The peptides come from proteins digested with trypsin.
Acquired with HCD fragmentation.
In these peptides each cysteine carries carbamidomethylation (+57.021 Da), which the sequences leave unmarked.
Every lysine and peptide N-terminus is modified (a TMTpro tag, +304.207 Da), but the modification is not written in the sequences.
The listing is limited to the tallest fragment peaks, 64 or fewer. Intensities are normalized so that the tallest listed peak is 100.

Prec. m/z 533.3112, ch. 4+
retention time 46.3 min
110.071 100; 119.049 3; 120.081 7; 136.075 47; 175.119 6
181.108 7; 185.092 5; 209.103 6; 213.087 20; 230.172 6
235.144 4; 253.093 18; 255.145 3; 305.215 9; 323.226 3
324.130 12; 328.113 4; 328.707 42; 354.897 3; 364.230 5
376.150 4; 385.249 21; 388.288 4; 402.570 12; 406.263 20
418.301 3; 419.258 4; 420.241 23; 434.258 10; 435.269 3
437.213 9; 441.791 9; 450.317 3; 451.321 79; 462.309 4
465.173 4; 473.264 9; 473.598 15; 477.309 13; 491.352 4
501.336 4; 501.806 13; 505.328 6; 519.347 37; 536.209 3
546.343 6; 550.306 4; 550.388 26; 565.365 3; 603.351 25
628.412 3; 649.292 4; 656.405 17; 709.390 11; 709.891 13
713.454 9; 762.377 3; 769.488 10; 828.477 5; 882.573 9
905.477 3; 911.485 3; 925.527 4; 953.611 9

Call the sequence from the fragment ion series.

For the precursor at m/z 533.3112 in charge state 4+, the neutral mass is 2129.216 Da.

Stepping through the y ions from the C-terminus, beginning from water plus a proton (19.018):
y1 451.321: +432.303 = K(+304.21)
y2 550.388: +99.067 = V
y3 713.454: +163.066 = Y
y4 828.477: +115.023 = D
y5 925.527: +97.050 = P
The gap from the last y ion to the whole peptide (MH+) is 1204.70, which corresponds to a gap that this step does not resolve

b series, read from the N-terminus, starting from a proton (1.007):
b1 406.263: +405.256 = T with the terminal +304.21
b2 519.347: +113.084 = L/I
b3 656.405: +137.058 = H
b4 769.488: +113.083 = L/I
b5 882.573: +113.085 = L/I
b6 953.611: +71.038 = A

Given the precursor mass, the b ion at 953.611 and the y ion at 925.527 break bonds that are 252.09 apart: a gap, perhaps D + H

The steps fix TLHLLA<252.09>PDYVK, where a mass stands for residues that they leave open. L = Leu or Ile.

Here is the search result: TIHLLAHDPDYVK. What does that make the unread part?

The gap of 252.09 is HD, calculated 252.086.
Total: 2129.213 Da calculated, 2129.216 Da from the precursor.

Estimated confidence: 0.99
Marked peaks: 110.071 is immonium H, 136.075 is immonium Y, 181.108 is internal-AH-CO, 185.092 is internal-DP-CO, 209.103 is internal-AH, 213.087 is internal-DP, 253.093 is internal-HD, 305.215 is cleaved tag, 324.130 is internal-AHD, 328.113 is internal-DPD, 328.707 is b3^2, 364.230 is b7^3, 376.150 is internal-PDY, 385.249 is b4^2, 402.570 is b8^3, 406.263 is b1, 435.269 is internal-HLLA, 437.213 is internal-LAHD, 441.791 is b5^2, 451.321 is y1, 465.173 is internal-HDPD, 473.264 is b10^3, 473.598 is b10^3 iso1, 477.309 is b6^2, 491.352 is a2, 501.336 is b2-H2O, 519.347 is b2, 550.388 is y2, 603.351 is b8^2, 628.412 is a3, 656.405 is b3, 709.390 is b10^2, 709.891 is b10^2 iso1, 713.454 is y3, 769.488 is b4, 828.477 is y4, 882.573 is b5, 925.527 is y5, 953.611 is b6